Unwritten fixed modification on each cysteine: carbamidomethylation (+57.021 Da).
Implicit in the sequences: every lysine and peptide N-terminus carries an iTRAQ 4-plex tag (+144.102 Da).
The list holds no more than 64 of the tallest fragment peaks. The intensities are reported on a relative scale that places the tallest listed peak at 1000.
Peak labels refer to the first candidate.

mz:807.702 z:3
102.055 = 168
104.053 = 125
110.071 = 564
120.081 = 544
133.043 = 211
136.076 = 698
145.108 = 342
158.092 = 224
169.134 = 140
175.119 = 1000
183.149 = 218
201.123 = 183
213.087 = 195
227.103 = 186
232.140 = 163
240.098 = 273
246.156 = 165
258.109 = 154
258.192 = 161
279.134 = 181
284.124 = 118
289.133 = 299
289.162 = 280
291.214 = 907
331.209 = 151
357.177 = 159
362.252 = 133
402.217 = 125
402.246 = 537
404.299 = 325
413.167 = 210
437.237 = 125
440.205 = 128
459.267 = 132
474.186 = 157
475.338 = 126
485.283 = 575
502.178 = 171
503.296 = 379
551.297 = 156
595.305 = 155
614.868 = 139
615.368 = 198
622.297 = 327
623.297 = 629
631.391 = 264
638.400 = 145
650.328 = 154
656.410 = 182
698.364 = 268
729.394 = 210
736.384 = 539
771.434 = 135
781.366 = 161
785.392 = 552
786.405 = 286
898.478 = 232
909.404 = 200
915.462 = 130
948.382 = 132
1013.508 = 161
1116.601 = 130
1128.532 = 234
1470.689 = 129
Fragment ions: 175.119 [y1], 289.162 [y2], 551.297 [y4], 698.364 [y5], 785.392 [y6], 898.478 [y7], 1013.508 [y8], 1128.532 [y9], 232.140 [b1], 331.209 [b2], 402.246 [b3], 503.296 [b4], 729.394 [b6], 786.405 [b7], 915.462 [b8], 158.092 [y1-NH3], 485.283 [b4-H2O], 201.123 [internal LS], 227.103 [internal PE], 284.124 [internal PEG], 413.167 [internal PEGE], 102.055 [imm(E)], 104.053 [imm(M)], 120.081 [imm(F)], 133.043 [imm(C(cam))], 136.076 [imm(Y)], 145.108 [tag ion]
First choice: SVATPEGECSMDDLSFYVNR (confidence 0.99)
Modifications: only the fixed ones
Formula: C99[13C]3H157N26[15N]O37S2
Cleavages seen: 15 of 19
Species: Mus musculus
Order not fixed by the main ion series: P5-E6, C9-M11, Y17-V18

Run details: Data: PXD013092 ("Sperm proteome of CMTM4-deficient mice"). Source organism: Mus musculus. The sample: material: sperm; itraq mix: Cmtm4 knockout and wild type. Proteins were proteolysed with trypsin. What were the spectra measured on? Q Exactive.